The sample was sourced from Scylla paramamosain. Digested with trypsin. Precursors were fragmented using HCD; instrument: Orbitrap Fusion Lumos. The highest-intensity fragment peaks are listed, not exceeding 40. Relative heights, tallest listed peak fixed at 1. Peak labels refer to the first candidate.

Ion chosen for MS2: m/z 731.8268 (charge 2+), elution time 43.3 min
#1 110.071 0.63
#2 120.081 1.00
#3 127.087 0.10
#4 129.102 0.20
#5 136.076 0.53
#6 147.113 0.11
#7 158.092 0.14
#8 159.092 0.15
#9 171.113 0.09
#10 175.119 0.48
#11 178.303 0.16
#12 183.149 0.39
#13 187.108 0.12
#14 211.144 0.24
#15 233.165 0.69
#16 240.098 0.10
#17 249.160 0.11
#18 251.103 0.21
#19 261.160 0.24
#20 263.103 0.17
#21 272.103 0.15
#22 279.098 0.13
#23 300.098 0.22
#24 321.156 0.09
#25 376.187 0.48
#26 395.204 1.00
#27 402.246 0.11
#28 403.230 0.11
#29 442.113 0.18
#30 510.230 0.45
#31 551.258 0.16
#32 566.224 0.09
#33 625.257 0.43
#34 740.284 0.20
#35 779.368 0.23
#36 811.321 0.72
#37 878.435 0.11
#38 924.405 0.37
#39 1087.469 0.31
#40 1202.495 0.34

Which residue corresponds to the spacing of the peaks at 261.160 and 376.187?
Gap: 115.027 | Match: aspartate (D) | Residue mass: 115.027

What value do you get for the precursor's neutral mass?
Using (m/z − 1.00728) × 2, the mass is 1461.639 Da.

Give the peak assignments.
175.12 is y1+, 395.20 is y3+, 510.23 is y4+, 625.26 is y5+, 740.28 is y6+, 811.32 is y7+, 924.41 is y8+, 1087.47 is y9+, 1202.50 is y10+, 261.16 is b2+, 376.19 is b3+, 158.09 is y1-NH3+, 321.16 is y2-NH3+, 233.17 is a2+, 251.10 is int(DY-CO), 263.10 is int(FD), 279.10 is int(DY), 120.08 is immonium F, 136.08 is immonium Y

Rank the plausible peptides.
LFDYIADDDGYR
Est. probability: 0.99